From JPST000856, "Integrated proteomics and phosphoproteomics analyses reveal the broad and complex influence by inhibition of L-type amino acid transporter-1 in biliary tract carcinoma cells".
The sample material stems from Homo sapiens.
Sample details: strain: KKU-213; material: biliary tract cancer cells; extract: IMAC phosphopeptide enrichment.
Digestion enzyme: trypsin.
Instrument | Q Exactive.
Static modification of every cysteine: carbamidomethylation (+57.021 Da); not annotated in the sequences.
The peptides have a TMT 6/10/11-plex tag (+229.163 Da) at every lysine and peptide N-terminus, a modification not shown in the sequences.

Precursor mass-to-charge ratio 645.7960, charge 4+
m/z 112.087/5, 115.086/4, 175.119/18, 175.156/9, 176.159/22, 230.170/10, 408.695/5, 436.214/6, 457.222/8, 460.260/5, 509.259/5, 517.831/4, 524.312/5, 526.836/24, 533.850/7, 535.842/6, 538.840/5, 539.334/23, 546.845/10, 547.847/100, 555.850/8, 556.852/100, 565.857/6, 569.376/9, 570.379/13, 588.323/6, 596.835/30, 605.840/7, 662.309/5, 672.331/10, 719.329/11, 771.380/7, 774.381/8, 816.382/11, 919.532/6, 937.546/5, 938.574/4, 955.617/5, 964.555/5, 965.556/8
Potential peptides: {"TEAQDLCRAS(+79.97)PEPPGPESSSR": "very likely"}
Calculated monoisotopic mass: 2579.1526 Da
Mass error: +0.9 ppm
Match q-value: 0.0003
Species: Homo sapiens
Measured neutral mass: 2579.155 Da
Order taken from the database: T1-E2, A3-D5, L6-E12, P16-E17
Matched peaks:
| m/z | ion |
|---|---|
| 175.119 | y1 |
| 816.382 | y8 |
| 719.329 | y7 |
| 672.331 | b10-H3PO4++ |
| 230.170 | intact tag |
| 457.222 | y9++ |
| 774.381 | b5 |
| 436.214 | y4 |
| 662.309 | y6 |
| 408.695 | y8++ |
| 460.260 | b2 |
| 112.087 | Imm-R-NH3 |